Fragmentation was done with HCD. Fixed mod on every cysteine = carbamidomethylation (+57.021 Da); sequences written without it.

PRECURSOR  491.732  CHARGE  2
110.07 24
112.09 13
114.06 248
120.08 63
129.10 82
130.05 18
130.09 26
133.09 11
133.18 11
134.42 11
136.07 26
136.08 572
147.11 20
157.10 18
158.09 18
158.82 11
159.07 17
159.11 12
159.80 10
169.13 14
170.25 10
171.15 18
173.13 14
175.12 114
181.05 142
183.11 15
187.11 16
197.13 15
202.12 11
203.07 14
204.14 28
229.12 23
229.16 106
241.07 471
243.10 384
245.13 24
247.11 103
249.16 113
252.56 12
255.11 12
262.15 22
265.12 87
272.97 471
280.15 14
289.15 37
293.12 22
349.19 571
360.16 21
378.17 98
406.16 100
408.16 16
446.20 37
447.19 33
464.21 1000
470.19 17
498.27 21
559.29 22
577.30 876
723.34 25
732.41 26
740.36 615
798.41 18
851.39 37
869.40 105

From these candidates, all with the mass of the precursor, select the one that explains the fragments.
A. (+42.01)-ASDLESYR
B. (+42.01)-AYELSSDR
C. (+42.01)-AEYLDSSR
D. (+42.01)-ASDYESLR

(C)

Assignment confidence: 99%
Ions assigned: y1 (175.12); y2 (262.15); y3 (349.19); y4 (464.21); y5 (577.30); y5++ (289.15); y6 (740.36); y7 (869.40); b1 (114.06); b2 (243.10); b3 (406.16); y1-NH3 (158.09); y2-NH3 (245.13); y4-H2O (446.20); y4-NH3 (447.19); y5-H2O (559.29); y5-H2O++ (280.15); y6-NH3 (723.34); y7-H2O (851.39); a3 (378.17); internal DS (203.07); internal LD (229.12); internal EY-CO (265.12); internal EY (293.12); imm(R-NH3) (112.09); imm(Y) (136.08)